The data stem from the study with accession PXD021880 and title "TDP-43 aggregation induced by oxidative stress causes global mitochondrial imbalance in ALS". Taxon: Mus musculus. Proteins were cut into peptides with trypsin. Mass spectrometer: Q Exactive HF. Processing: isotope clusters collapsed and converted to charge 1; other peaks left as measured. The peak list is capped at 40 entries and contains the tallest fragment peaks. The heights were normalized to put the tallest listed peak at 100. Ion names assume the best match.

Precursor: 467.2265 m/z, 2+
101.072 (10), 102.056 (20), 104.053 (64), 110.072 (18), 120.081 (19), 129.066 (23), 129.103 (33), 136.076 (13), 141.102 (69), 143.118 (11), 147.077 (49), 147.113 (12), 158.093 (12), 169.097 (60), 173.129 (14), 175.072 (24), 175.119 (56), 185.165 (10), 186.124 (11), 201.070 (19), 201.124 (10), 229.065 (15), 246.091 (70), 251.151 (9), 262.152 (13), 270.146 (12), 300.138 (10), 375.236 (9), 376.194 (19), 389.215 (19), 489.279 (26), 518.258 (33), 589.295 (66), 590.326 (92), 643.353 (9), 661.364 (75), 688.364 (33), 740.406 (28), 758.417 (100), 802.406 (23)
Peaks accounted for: 175.12: y1 +R; 389.22: y3 +VD; 518.26: y4 +E; 589.30: y5 +A; 688.36: y6 +V; 802.41: y7 +N; 246.09: b2 +MN; 158.09: y1-NH3; 229.07: b2-NH3; 102.06: E immonium; 104.05: M immonium
Suggested sequence: MNVAEVDR, probability 99%
Modifications: none | Molecular formula: C37H64N12O14S | Monoisotopic mass: 932.4386 Da | Precursor mass error: -0.1 ppm | Share of listed intensity explained: 34%